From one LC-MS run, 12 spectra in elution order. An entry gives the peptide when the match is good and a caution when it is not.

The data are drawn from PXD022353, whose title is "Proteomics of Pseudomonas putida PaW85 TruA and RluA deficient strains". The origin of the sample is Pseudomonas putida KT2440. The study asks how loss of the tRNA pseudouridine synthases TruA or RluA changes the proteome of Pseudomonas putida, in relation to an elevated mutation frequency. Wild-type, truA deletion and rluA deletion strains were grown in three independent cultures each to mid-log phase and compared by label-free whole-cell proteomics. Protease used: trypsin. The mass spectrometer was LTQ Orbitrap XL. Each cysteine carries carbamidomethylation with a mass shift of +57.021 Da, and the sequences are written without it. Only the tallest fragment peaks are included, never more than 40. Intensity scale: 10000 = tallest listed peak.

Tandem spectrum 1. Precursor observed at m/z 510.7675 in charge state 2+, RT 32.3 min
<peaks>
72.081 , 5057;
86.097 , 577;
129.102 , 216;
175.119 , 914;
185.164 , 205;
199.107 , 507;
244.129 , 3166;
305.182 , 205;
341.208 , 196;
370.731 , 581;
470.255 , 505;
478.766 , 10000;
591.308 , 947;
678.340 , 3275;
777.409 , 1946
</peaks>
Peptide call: SGVVSGSAASAK (fairly high, 90%)
PTMs: none
Matched peaks:
y3 305.182
y7 591.308
y8 678.340
y9 777.409
b3 244.129
y1-H2O 129.102
imm V 72.081

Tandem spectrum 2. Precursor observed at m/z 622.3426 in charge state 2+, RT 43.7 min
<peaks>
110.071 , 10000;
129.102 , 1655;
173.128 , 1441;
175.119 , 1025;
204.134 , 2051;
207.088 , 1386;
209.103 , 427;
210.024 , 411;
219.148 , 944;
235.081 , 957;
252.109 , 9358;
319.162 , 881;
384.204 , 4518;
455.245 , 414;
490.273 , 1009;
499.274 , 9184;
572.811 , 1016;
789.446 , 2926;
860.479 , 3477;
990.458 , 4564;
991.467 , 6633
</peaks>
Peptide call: VFHAGTALKDGK (high, 99%)
PTMs: none
Matched peaks:
y2 204.134
y3 319.162
y8 789.446
y9 860.479
y10²⁺ 499.274
y11²⁺ 572.811
b3 384.204
b4 455.245
y1-H2O 129.102
y10-H2O²⁺ 490.273
a2 219.148
internal HA 209.103
imm H 110.071

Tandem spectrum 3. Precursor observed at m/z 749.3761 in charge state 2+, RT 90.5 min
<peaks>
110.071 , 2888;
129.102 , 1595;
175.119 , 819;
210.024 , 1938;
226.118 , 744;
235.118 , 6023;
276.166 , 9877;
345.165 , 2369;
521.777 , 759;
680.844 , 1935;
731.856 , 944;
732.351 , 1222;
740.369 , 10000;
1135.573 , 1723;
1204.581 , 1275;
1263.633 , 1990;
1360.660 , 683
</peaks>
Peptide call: HPQQEFLQVDTR (fairly high, 90%)
PTMs: none
Matched peaks:
y1 175.119
y2 276.166
y9 1135.573
y10 1263.633
y11²⁺ 680.844
b2 235.118
b3-H2O 345.165
b10-H2O 1204.581
p-H2O²⁺ 740.369
internal PQ 226.118
imm H 110.071

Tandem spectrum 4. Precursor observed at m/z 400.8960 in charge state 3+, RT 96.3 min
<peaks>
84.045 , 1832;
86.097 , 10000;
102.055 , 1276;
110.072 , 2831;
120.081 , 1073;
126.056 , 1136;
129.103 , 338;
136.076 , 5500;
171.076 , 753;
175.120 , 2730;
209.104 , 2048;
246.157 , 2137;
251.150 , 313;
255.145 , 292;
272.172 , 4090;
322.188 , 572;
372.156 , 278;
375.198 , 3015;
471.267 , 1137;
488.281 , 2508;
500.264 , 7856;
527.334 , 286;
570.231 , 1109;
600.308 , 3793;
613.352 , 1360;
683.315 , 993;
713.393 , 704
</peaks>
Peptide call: SRGAVELLEAR (high, 99%)
PTMs: none
Matched peaks:
y1 175.120
y2 246.157
y3 375.198
y4 488.281
b5 471.267
b6 600.308
b7 713.393
imm E-H2O 84.045
imm L/I 86.097
imm E 102.055

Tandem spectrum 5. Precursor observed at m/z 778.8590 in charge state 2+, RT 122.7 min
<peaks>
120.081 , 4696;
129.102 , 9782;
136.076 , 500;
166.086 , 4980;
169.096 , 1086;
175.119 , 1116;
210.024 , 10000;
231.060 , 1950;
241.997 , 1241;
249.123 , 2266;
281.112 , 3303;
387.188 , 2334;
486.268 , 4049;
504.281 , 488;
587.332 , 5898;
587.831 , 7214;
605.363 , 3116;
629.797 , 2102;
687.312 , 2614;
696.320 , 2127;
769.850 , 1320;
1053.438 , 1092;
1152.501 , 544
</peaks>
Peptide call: EFKVKDGEVEDDF (fairly high, 90%)
PTMs: none
Matched peaks:
y1 166.086
y2 281.112
y9 1053.438
y10 1152.501
b4 504.281
b12²⁺ 696.320
b4-H2O 486.268
b11-H2O²⁺ 629.797
b12-H2O²⁺ 687.312
a2 249.123
p-H2O²⁺ 769.850
internal DD 231.060
imm F 120.081

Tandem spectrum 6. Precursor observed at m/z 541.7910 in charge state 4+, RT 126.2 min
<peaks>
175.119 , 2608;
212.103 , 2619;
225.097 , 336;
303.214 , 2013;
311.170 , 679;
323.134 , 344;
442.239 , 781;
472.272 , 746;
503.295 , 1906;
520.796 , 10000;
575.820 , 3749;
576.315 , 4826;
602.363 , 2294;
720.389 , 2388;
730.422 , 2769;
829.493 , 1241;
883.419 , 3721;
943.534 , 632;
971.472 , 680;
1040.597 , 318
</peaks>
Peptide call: VKEFTDYIQPNVQVAEKR (high, 99%)
PTMs: none
Matched peaks:
y1 175.119
y2 303.214
y4 503.295
y5 602.363
y6 730.422
y7 829.493
y8 943.534
y8²⁺ 472.272
y9 1040.597
y9²⁺ 520.796
b7 883.419
y10-H2O²⁺ 575.820
y10-NH3²⁺ 576.315
internal PN 212.103
internal PNV 311.170

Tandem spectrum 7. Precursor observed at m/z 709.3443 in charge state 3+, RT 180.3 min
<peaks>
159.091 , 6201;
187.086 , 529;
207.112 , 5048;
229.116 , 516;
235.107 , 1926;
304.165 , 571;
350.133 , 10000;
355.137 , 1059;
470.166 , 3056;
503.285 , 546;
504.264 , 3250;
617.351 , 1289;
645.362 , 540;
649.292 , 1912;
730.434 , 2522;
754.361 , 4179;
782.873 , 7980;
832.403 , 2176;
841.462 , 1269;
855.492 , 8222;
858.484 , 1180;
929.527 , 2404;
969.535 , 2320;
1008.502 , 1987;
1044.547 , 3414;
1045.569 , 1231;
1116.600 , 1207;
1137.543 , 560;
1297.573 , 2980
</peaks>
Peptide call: AYDLVGPICETGDFLGKDR (fairly high, 90%)
PTMs: only the fixed ones
Matched peaks:
y9 1008.502
y10 1137.543
y11 1297.573
y11²⁺ 649.292
y13²⁺ 754.361
y14²⁺ 782.873
y15²⁺ 832.403
b2 235.107
b3 350.133
a2 207.112
internal DL 229.116

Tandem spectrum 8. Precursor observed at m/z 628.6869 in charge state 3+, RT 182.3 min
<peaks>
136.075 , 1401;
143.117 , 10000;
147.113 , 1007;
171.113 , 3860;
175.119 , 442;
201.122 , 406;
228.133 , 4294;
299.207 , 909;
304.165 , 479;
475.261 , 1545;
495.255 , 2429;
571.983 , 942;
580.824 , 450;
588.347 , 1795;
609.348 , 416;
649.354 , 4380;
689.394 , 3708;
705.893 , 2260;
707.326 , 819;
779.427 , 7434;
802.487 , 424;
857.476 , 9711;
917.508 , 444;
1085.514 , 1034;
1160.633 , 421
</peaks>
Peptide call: AVGVFLHALRLPDGSGFK (high, 99%)
PTMs: none
Matched peaks:
y1 147.113
y5 495.255
y7 707.326
y11 1160.633
y11²⁺ 580.824
y12²⁺ 649.354
y13²⁺ 705.893
y14²⁺ 779.427
y16²⁺ 857.476
y16³⁺ 571.983
b2 171.113
b3 228.133
a2 143.117
internal GVF 304.165

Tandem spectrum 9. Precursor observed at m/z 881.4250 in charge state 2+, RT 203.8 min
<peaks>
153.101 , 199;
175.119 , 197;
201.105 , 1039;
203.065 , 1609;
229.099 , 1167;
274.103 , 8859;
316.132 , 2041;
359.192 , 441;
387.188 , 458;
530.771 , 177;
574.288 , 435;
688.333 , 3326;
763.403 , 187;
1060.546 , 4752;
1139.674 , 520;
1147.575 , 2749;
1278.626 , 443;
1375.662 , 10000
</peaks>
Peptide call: SDALPMSPAEFEQALR (high, 99%)
PTMs: none
Matched peaks:
y1 175.119
y6 763.403
y9 1060.546
y9²⁺ 530.771
y10 1147.575
y10²⁺ 574.288
y11 1278.626
y12 1375.662
y12²⁺ 688.333
b2 203.065
b3 274.103
b4 387.188
a4 359.192
internal PM-CO 201.105
internal PM 229.099
internal PMS 316.132

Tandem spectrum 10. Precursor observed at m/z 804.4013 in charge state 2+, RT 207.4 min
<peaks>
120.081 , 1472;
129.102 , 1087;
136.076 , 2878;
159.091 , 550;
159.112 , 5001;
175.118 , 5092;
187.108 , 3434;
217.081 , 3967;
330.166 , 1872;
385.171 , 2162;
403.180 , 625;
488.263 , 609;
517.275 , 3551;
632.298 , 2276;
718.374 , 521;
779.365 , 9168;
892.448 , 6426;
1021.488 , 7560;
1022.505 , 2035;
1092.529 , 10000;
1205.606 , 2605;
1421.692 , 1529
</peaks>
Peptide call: SVSELAEIFDVQDR (high, 99%)
PTMs: none
Matched peaks:
y1 175.118
y4 517.275
y5 632.298
y6 779.365
y7 892.448
y8 1021.488
y9 1092.529
y10 1205.606
y12 1421.692
b2 187.108
b4 403.180
b4-H2O 385.171
a2 159.112
internal SE 217.081
internal SEL 330.166
imm F 120.081

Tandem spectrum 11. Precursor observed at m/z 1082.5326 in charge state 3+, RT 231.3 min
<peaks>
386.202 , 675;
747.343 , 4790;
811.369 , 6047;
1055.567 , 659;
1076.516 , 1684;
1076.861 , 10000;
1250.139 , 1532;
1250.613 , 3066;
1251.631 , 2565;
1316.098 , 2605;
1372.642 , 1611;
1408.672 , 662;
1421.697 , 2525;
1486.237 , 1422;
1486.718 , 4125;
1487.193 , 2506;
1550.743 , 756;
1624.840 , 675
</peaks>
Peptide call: QRFEADARQEAFGDLVQASFYEAIVEQK (low, 60%) / something else (low, 40%)
Matched peaks:
y14 1624.840
y22²⁺ 1250.139
b6 747.343
b14²⁺ 811.369
b25²⁺ 1421.697
b26²⁺ 1486.237
y3-H2O 386.202
y27-NH3²⁺ 1550.743
p-H2O³⁺ 1076.516
p-NH3³⁺ 1076.861

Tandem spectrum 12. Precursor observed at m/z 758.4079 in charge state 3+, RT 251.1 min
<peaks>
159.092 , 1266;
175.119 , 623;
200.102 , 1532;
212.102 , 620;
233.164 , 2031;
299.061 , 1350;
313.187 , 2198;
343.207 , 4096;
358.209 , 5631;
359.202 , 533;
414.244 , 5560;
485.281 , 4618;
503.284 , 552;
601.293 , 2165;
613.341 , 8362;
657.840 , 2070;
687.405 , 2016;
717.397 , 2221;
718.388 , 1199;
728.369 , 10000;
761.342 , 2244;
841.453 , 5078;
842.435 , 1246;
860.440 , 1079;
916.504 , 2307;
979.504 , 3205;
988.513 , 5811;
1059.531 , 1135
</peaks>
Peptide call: AASATSVQTLELLFLDGAAAPAR (fairly high, 90%)
PTMs: none
Matched peaks:
y1 175.119
y3 343.207
y4 414.244
y5 485.281
y7 613.341
y8 728.369
y9 841.453
y10 988.513
b11 1059.531
b3-H2O 212.102
internal GAA 200.102
Likely co-fragmented peptide: QEAFGDLVQASFYEAIVEQK (3+), giving y4 503.284, y6 687.405, b7 761.342, y8 979.504